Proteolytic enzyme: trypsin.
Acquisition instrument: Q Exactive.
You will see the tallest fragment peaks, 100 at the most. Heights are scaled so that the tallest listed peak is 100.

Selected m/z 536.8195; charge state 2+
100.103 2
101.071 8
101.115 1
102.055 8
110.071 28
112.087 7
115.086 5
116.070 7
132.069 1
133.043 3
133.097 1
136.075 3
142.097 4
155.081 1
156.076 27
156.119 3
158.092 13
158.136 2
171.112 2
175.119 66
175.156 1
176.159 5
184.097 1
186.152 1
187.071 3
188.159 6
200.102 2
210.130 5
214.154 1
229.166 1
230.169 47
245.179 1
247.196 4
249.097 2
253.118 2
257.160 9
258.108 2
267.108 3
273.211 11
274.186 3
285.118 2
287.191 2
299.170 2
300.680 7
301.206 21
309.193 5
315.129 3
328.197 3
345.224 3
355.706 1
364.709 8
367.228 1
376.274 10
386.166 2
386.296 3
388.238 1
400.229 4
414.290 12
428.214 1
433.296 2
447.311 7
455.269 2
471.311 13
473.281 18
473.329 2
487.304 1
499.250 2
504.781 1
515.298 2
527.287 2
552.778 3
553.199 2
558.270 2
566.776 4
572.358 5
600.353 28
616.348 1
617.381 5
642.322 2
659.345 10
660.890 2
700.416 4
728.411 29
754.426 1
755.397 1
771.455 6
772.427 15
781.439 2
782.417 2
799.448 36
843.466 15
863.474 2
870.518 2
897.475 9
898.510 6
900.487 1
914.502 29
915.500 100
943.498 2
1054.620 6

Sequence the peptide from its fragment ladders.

The precursor m/z of 536.8195 at charge 2+ translates to a neutral mass of 1071.624 Da.

Starting from water plus a proton (19.018), the y series reads from the C-terminus:
y1 175.119: +156.101 = R
y2 274.186: +99.067 = V
y3 345.224: +71.038 = A
y4 473.281: +128.057 = Q
y 659.345: +186.064 = a gap consistent with W, or A + D, or E + G
y 772.427: +113.082 = L/I
From the final y ion to the full peptide (MH+): 300.20 = A with the terminal +229.16

b series read N-terminus first; origin at a proton (1.007):
b1 301.206: +300.199 = A with the terminal +229.16
b2 414.290: +113.084 = L/I
b3 471.311: +57.021 = G
b4 600.353: +129.042 = E
b5 728.411: +128.058 = Q
b6 799.448: +71.037 = A
b7 898.510: +99.062 = V
From the end of the b ladder to the whole peptide (MH+, less water): 156.11 = R

The match is (+229.16)-ALGEQAVR (calculated mass 1071.624 Da). The mass differences alone cannot distinguish L from I.

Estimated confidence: high, 99%
Peak labels: y1 = 175.119, y2 = 274.186, y3 = 345.224, y4 = 473.281, y6 = 659.345, y7 = 772.427, b1 = 301.206, b2 = 414.290, b3 = 471.311, b4 = 600.353, b5 = 728.411, b6 = 799.448, b7 = 898.510, y1-NH3 = 158.092, y2-NH3 = 257.160, y3-NH3 = 328.197, y4-H2O = 455.269, y6-NH3 = 642.322, y7-NH3 = 755.397, b6-H2O = 781.439, b6-NH3 = 782.417, a1 = 273.211, a2 = 386.296, a4 = 572.358, a5 = 700.416, a6 = 771.455, a7 = 870.518, internal-QAV = 299.170, internal-GEQ = 315.129, internal-GEQA = 386.166, internal-LGEQ = 428.214, Imm-Q = 101.071, Imm-E = 102.055, Imm-R-NH3 = 112.087, cleaved tag = 230.169